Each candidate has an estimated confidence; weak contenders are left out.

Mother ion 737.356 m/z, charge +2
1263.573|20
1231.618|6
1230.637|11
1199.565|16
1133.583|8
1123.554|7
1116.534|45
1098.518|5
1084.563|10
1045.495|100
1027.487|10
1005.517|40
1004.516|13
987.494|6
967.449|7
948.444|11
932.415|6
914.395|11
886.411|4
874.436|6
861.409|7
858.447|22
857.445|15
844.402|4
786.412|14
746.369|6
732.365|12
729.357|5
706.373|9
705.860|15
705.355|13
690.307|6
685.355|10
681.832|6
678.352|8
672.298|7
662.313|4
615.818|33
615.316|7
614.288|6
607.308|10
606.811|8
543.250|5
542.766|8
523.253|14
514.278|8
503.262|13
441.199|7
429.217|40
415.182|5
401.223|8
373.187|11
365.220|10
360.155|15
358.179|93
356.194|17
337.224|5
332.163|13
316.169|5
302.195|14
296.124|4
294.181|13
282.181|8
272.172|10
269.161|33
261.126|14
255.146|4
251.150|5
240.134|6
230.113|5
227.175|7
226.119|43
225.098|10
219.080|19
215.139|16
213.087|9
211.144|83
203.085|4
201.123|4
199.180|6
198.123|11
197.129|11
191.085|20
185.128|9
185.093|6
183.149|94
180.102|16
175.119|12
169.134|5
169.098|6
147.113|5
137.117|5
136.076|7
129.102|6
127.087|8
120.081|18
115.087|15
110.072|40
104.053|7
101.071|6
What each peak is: 269.161 y2, 356.194 y3, 503.262 y4, 732.365 y6, 861.409 y7, 948.444 y8, 1045.495 y9, 523.253 y9^2, 1116.534 y10, 1263.573 y11, 211.144 b2, 358.179 b3, 429.217 b4, 251.150 y2-18, 614.288 y5-17, 1027.487 y9-18, 1098.518 y10-18, 1199.565 y11-64, 294.181 b3-64, 365.220 b4-64, 183.149 a2, 401.223 a4, 705.355 prec-64^2, 169.098 int(AP), 185.093 int(PS), 191.085 int(M(+15.99)A-28), 219.080 int(M(+15.99)A), 225.098 int(SH), 230.113 int(TQ), 261.126 int(LM(+15.99)), 332.163 int(LM(+15.99)A), 415.182 int(PSET), 690.307 int(PSETQF), 101.071 Imm-Q, 104.053 Imm-M, 110.072 Imm-H, 120.081 Imm-F, 705.860 prec-64^2 isotope
Assignment: PLM(+15.99)APSETQFSHL
Posterior probability: 99%
PTMs: oxidation on M3
Molecular formula: C65H100N16O21S
Calculated mass: 1472.6970 Da
Source protein: Germinal center-associated signaling and motility protein (GCSAM, Q8N6F7)
Taxon: Homo sapiens
Neutral mass: 1472.697 Da
Residues whose order the peaks leave open: P1-L2, T8-Q9, H12-L13

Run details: The biological source of the sample is Homo sapiens. The method of fragmentation was HCD.